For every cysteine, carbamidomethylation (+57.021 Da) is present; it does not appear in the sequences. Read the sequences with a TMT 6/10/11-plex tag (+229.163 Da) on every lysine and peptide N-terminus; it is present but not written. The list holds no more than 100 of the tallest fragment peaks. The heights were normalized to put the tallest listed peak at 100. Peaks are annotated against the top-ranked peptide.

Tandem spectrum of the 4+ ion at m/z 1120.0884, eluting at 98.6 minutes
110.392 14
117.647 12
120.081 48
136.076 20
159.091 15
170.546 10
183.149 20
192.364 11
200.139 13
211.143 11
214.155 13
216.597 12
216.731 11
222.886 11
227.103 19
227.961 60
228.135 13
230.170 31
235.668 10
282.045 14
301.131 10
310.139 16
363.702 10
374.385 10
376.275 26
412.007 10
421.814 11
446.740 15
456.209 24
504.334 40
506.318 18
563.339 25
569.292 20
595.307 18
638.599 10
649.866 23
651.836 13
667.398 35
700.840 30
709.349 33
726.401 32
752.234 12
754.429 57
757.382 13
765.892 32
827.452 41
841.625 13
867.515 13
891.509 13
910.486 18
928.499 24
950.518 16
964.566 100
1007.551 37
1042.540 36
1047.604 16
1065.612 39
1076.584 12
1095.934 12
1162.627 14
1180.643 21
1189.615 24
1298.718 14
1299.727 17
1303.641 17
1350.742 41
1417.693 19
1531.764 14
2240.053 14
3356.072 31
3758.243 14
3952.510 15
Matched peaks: immonium F (120.081), immonium Y (136.076), PI-CO internal (183.149), NI-CO internal (200.139), PI internal (211.143), PE internal (227.103), NI internal (228.135), tag ion (230.170), y1 (376.275), PETQ internal (456.209), y2 (504.334), b2 (506.318), b3 (563.339), PETQL internal (569.292), y3 (667.398), b4 (726.401), y4 (754.429), b5 (827.452), y5 (867.515), b6-H2O (910.486), b6 (928.499), y6 (964.566), b7 (1042.540), y7-H2O (1047.604), y7 (1065.612), y8-H2O (1162.627), y8 (1180.643), b8 (1189.615), b9 (1303.641), y10 (1350.742), b10 (1417.693)
Match: YIGYTTNFNNIQIFPETQLGQLNDIGLDTPISYQK
Certainty: 0.99
Precursor error: -0.3 ppm
Matched intensity: 56%
Bond coverage: 18 of 34
From protein: GH20802p (Dmel\CG2233, Q9W3L4)
Observed mass: 4476.324 Da

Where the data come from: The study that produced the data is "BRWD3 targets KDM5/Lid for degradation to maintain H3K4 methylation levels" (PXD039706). Sample organism: Drosophila melanogaster. Recorded for this sample: material: embryos; time: 18-24 h after egg laying; extract: anti-HA immunoprecipitation; mixed conditions: BRWD3-HA IP and Oregon-R control IP, 3 replicates each. The peptides come from proteins digested with trypsin. Instrument: Orbitrap Fusion, HCD.